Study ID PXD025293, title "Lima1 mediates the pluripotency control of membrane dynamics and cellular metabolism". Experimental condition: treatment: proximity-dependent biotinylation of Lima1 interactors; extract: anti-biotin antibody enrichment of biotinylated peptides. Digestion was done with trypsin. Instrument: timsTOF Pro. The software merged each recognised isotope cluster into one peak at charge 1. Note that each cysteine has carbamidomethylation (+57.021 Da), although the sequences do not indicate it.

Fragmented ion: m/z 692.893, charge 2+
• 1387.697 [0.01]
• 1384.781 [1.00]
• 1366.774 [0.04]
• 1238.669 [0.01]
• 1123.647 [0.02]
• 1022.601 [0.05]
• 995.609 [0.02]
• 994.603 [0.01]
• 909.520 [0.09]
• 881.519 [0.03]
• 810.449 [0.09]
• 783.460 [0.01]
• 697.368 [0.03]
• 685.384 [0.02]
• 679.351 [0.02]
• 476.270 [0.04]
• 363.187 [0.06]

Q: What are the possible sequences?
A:
  RYLYTLVITDK | very high, 99%

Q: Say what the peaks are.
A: 363.187 y3+ | 476.270 y4+ | 679.351 b5-H2O+ | 697.368 b5+ | 810.449 b6+ | 881.519 a7+ | 909.520 b7+ | 994.603 a8+ | 1022.601 b8+ | 1123.647 b9+ | 1238.669 b10+ | 1384.781 precursor+

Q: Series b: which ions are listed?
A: b5, b6, b7, b8, b9 and b10.

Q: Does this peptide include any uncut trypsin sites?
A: The missed-cleavage count is 1, with no cut after R1.

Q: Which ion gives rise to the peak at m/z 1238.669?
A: m/z 1238.669: b10+, the first 10 residues (RYLYTLVITD), charge 1+.

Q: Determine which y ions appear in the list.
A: y3 and y4.